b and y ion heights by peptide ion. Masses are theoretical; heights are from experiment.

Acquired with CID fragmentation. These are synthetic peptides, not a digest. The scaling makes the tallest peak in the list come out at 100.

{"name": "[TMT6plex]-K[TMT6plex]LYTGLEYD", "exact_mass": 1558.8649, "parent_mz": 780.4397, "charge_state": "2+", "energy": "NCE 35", "peakList": [[297.1081,1,"y2"],[482.8152,5,"b4 2+"],[511.3260,9,"b5 2+"],[567.8680,21,"b6 2+"],[587.4281,5,"b1"],[632.3893,100,"b7 2+"],[697.3039,1,"y6"],[700.5121,7,"b2"],[713.9210,45,"b8 2+"],[863.5755,4,"b3"],[964.6232,2,"b4"],[1021.6447,2,"b5"],[1134.7288,4,"b6"],[1263.7712,5,"b7"]]}

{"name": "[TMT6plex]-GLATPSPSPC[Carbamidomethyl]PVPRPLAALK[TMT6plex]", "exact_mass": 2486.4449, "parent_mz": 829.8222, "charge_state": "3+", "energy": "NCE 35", "peakList": [[287.1917,6,"b1"],[372.7627,1,"y5 2+"],[376.2757,8,"y1"],[400.2757,13,"b2"],[471.3128,20,"b3"],[489.3598,4,"y2"],[547.8660,3,"y8 2+"],[560.3969,3,"y3"],[572.3605,24,"b4"],[597.4002,1,"y9 2+"],[631.4340,3,"y4"],[645.9266,7,"y10 2+"],[669.4133,1,"b5"],[725.9419,3,"y11 2+"],[744.5181,4,"y5"],[756.4453,11,"b6"],[774.4683,17,"y12 2+"],[817.9843,3,"y13 2+"],[841.5709,11,"y6"],[866.5107,26,"y14 2+"],[872.4743,2,"b15 2+"],[910.0267,10,"y15 2+"],[929.0164,1,"b16 2+"],[940.5301,7,"b8"],[958.5531,100,"y16 2+"],[964.5349,2,"b17 2+"],[997.6720,1,"y7"],[1000.0535,4,"b18 2+"],[1009.0769,25,"y17 2+"],[1044.5955,24,"y18 2+"],[1056.5955,7,"b19 2+"],[1094.7247,5,"y8"],[1101.1376,3,"y19 2+"],[1197.6135,3,"b10"],[1290.8459,3,"y10"],[1393.7347,3,"b12"],[1547.9293,2,"y12"]]}

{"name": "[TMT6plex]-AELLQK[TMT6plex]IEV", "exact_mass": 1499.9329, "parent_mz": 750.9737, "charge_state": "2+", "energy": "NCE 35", "peakList": [[301.2073,5,"b1"],[430.2499,17,"b2"],[543.3340,17,"b3"],[571.3709,59,"b6 2+"],[600.8737,6,"y8 2+"],[627.9129,61,"b7 2+"],[656.4180,14,"b4"],[692.4342,100,"b8 2+"],[717.4708,12,"y4"],[784.4766,10,"b5"],[845.5294,12,"y5"],[958.6135,13,"y6"],[1071.6975,12,"y7"],[1200.7401,7,"y8"]]}